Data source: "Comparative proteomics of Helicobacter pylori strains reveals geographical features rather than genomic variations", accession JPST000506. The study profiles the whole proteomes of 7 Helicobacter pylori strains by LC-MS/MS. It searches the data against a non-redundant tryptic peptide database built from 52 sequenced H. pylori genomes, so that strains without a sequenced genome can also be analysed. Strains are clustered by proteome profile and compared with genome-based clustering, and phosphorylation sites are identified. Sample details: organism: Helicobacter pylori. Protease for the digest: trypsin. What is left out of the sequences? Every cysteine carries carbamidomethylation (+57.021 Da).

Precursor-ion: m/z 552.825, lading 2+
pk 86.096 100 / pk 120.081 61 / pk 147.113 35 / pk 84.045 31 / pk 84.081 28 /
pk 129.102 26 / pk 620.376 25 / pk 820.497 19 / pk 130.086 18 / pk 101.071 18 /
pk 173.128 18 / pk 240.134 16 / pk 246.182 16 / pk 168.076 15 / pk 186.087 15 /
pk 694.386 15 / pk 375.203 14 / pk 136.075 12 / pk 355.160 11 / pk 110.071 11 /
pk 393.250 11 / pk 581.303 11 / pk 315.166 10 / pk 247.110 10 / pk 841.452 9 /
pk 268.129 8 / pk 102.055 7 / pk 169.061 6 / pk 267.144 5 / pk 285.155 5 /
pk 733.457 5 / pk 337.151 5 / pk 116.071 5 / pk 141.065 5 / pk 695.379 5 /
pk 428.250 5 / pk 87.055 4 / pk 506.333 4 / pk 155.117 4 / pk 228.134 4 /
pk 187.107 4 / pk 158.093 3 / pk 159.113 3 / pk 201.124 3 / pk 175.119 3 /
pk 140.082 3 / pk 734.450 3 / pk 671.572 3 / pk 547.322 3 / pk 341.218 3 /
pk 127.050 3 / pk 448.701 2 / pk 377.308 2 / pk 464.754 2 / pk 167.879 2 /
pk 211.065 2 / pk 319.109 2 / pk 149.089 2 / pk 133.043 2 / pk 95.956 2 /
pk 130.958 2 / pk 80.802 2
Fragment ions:
147.113: y1 +K
246.182: y2 +V
393.250: y3 +F
506.333: y4 +L
620.376: y5 +N
733.457: y6 +I
820.497: y7 +S
186.087: b2 +QG
285.155: b3 +V
129.102: y1-H2O
130.086: y1-NH3
168.076: b2-H2O
169.061: b2-NH3
267.144: b3-H2O
268.129: b3-NH3
355.160: b4-NH3
581.303: b6-H2O
694.386: b7-H2O
695.379: b7-NH3
841.452: b8-H2O
101.071: a1
158.093: a2
159.113: VS-CO internal
173.128: SI-CO internal
187.107: VS internal
201.124: SI internal
228.134: IN internal
315.166: SIN internal
341.218: INL internal
375.203: NLF internal
428.250: SINL internal
84.045: imm(Q-NH3)
84.081: imm(K-NH3)
86.096: imm(L/I)
87.055: imm(N)
120.081: imm(F)
Top candidate: QGVSINLFVK
Certainty: 99%
PTMs: none
Formula: C51H85N13O14
Calculated monoisotopic mass: 1103.6339 Da
Bonds covered: 8 of 9
Residues the ladder does not order: Q1-G2